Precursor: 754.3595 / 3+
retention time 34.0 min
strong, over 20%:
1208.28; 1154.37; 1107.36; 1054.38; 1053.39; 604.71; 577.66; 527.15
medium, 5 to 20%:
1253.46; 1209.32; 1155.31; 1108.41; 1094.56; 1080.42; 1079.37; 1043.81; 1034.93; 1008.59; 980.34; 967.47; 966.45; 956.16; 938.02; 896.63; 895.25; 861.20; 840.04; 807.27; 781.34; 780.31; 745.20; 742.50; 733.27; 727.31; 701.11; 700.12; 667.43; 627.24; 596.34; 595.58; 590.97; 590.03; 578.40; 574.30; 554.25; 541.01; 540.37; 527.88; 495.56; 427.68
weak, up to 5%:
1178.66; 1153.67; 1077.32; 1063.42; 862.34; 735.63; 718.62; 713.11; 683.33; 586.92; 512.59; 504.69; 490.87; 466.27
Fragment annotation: {"713.11": "y5", "956.16": "y7", "1053.39": "y8", "527.15": "y8++", "1154.37": "y9", "577.66": "y9++", "1253.46": "y10", "627.24": "y10++", "574.30": "b6", "861.20": "b9", "504.69": "b10++", "1107.36": "b11", "554.25": "b11++", "1208.28": "b12", "604.71": "b12++", "1043.81": "b19++", "495.56": "b10-H2O++", "862.34": "b9 isotope", "1054.38": "y8 isotope", "1108.41": "b11 isotope", "1155.31": "y9 isotope", "1209.32": "b12 isotope"}
Candidate peptides:
1) AGKEGMSVTFVTPNEM(+15.99)DYLR [highly likely, 90%]
Mods: oxidation on M16
Mass error: +2.8 ppm
Intensity explained: 59%
Cleavages seen: 8 of 19
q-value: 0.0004
Neutral mass: 2260.057 Da

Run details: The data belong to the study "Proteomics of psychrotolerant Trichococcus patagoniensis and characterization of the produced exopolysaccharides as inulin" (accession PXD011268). This sample is of Trichococcus patagoniensis origin. Recorded for this sample: strain: DSM 18806T; material: cells; treatment: growth at 30 °C; extract: French press lysate, in-gel tryptic digest; fraction: gel slice b. The protease here was trypsin. These are CID spectra acquired on LTQ Orbitrap. Fragment tolerance: 0.5 m/z.